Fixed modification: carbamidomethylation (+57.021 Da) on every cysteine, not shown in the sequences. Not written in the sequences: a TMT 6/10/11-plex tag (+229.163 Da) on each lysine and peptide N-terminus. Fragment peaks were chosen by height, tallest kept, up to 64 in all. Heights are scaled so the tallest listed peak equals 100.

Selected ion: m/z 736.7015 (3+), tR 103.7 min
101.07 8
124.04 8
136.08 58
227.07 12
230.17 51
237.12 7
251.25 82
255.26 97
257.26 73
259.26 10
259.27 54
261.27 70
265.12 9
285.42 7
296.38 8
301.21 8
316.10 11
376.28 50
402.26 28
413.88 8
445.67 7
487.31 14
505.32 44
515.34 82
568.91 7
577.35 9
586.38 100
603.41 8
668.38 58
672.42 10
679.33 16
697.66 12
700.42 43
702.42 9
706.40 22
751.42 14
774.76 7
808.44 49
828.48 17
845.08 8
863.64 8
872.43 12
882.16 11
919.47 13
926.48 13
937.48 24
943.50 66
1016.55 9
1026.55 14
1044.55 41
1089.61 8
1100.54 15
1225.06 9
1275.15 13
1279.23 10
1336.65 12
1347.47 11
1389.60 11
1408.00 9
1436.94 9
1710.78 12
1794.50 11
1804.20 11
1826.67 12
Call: ATLANQDTYEGM[Oxidation]YEK
Estimated confidence: very strong
Other contenders: n/a
PTMs: oxidation on M12
Chemical formula: C90[13C]8H152N20[15N]2O33S
Matched intensity: 55%
Cleavages seen: 12 of 14
Species: Mytilus galloprovincialis
Observed mass: 2207.083 Da
Ions assigned:
101.07,immonium Q
136.08,immonium Y
230.17,tag ion
237.12,internal-TY-CO
265.12,internal-TY
301.21,b1+
376.28,y1+
402.26,b2+
487.31,y2-H2O+
505.32,y2+
515.34,b3+
586.38,b4+
668.38,y3+
672.42,a5+
700.42,b5+
751.42,y4-CH4SO+
808.44,y5-CH4SO+
828.48,b6+
872.43,y5+
926.48,b7-NH3+
937.48,y6-CH4SO+
943.50,b7+
1016.55,a8+
1026.55,b8-H2O+
1044.55,b8+
1100.54,y7-CH4SO+
1336.65,b10+

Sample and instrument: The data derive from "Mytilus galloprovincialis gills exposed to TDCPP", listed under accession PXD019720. Sampled organism(s): Mytilus galloprovincialis. Experimental condition: run type: fraction series; material: gills; mixed conditions: control, solvent control (acetone) and TDCPP 10 µg/L at 7 and 28 days; extract: high pH reversed-phase peptide fraction; fraction: fraction 3. The digestion used trypsin. The experiment used LTQ Orbitrap Elite as its mass spectrometer.